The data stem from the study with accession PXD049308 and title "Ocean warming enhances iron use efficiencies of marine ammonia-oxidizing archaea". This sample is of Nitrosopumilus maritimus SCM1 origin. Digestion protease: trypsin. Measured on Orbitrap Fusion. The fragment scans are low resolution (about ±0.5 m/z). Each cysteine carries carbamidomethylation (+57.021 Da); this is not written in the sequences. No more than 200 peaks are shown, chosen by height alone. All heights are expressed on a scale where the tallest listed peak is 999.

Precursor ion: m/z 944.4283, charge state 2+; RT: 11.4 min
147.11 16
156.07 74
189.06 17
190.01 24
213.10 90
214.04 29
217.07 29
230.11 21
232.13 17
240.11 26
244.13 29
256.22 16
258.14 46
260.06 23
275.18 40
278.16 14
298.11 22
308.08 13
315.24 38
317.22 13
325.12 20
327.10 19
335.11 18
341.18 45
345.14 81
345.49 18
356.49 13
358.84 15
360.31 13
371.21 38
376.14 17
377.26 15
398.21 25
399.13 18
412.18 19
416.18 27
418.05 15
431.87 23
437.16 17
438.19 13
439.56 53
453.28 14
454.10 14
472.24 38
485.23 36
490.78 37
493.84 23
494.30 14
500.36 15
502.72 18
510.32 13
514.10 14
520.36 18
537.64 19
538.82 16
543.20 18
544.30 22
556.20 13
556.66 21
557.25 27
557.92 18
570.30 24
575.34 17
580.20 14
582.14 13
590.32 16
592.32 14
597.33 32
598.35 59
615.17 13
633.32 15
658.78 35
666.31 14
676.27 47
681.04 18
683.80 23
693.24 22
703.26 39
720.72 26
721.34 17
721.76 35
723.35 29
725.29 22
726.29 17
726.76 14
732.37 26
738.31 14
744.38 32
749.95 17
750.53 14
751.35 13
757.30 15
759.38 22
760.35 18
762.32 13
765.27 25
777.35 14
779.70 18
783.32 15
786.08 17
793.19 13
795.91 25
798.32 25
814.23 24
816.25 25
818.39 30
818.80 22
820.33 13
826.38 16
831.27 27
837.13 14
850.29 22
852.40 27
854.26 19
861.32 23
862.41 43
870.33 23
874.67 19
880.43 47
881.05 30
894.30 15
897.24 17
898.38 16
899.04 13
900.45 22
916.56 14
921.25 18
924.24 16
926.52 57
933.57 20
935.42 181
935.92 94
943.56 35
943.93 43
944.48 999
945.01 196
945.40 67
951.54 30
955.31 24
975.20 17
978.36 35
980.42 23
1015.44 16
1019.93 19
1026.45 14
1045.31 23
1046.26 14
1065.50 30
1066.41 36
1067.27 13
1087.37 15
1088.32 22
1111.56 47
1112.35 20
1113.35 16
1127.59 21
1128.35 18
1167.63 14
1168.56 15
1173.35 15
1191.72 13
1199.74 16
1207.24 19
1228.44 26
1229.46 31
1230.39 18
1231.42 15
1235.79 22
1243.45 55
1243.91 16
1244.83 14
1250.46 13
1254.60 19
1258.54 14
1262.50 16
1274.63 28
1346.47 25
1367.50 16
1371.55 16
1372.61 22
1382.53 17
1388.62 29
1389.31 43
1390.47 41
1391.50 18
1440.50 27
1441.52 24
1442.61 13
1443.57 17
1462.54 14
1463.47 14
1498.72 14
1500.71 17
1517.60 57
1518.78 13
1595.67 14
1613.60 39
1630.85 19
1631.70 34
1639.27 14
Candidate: EKLENYCVMSDEDKK (confident)
Modified residues: only the fixed ones | Elemental formula: C78H126N20O30S2 | Error: +1.6 ppm | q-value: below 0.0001 | Order taken from the database: E1-K2, D11-E12
Explained peaks: 147.11 is y1, 230.11 is a2, 240.11 is b2-H2O, 258.14 is b2, 275.18 is y2, 371.21 is b3, 472.24 is a4, 500.36 is b4, 556.20 is y9²⁺, 597.33 is b5-NH3, 703.26 is y6-H2O, 721.34 is y6, 759.38 is b6-H2O, 777.35 is b6, 852.40 is y7, 935.42 is prec-H2O²⁺, 951.54 is y8, 1111.56 is y9, 1167.63 is b9, 1254.60 is b10, 1274.63 is y10, 1371.55 is y11-NH3, 1388.62 is y11, 1498.72 is b12, 1517.60 is y12, 1518.78 is y12 M+1, 1595.67 is b13-H2O, 1613.60 is b13